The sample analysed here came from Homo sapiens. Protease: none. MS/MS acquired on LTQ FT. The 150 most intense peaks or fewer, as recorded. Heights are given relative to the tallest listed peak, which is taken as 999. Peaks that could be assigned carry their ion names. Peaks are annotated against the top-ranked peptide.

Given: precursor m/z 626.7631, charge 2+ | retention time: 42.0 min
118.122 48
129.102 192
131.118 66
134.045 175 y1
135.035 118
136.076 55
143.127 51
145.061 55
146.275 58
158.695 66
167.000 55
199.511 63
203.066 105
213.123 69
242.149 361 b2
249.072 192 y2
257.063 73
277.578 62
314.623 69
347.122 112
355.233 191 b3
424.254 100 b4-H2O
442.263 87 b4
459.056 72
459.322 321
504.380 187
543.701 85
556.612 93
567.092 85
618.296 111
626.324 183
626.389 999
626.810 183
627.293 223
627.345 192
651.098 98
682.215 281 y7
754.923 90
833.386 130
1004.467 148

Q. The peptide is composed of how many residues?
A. 12 residues long.

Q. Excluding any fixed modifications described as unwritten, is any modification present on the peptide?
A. No reportable modification.

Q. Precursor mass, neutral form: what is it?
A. 1251.512 Da, from (m/z − 1.00728) × 2.

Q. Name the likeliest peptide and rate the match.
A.
* LQLSESGSDSDD	almost certain

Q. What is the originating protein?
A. ELL-associated factor 1 (EAF1, Q96JC9), residues 257 to 268 (other genes whose proteins hold it: 1).